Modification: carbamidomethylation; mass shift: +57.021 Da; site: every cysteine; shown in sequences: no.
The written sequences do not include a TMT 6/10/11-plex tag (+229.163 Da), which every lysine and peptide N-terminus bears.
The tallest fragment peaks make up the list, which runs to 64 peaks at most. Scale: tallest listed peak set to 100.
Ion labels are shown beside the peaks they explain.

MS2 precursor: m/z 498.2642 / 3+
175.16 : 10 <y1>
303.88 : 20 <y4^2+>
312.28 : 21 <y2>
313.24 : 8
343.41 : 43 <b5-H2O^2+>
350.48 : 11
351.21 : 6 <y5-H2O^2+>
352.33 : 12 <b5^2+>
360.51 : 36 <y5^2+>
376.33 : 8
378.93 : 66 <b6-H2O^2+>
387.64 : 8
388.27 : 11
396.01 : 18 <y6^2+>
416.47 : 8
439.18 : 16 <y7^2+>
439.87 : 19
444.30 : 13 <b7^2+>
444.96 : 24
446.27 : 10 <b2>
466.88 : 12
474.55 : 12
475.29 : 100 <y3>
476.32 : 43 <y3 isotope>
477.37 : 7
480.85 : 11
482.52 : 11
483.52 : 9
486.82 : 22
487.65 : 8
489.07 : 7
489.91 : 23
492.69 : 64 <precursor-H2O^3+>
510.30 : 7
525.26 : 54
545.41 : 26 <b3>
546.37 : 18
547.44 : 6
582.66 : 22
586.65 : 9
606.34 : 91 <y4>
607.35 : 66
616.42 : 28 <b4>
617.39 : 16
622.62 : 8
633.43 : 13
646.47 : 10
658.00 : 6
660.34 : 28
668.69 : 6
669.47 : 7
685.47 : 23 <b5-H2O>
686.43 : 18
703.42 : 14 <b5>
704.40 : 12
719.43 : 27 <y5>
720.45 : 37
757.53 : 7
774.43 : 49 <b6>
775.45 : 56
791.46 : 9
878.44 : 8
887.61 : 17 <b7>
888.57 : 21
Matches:
1. DTVASALMYHR | near certain, 99%
PTMs: only the fixed ones
Chemical formula: C62[13C]4H106N17[15N]O19S
Intensity explained: 53%
Bond coverage: 9 of 10
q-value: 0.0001
Source protein: Kelch-like protein 22 (KLHL22, Q53GT1)
Position in protein: 268-278
Species: Homo sapiens
Measured neutral mass: 1491.771 Da

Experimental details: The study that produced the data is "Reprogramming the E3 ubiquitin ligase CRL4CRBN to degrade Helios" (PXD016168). Origin (species): Homo sapiens. The proteins had been digested by trypsin. Fragmentation by CID; spectra measured on Orbitrap Fusion Lumos. Fragments were measured at unit resolution, so match them within 0.5 m/z.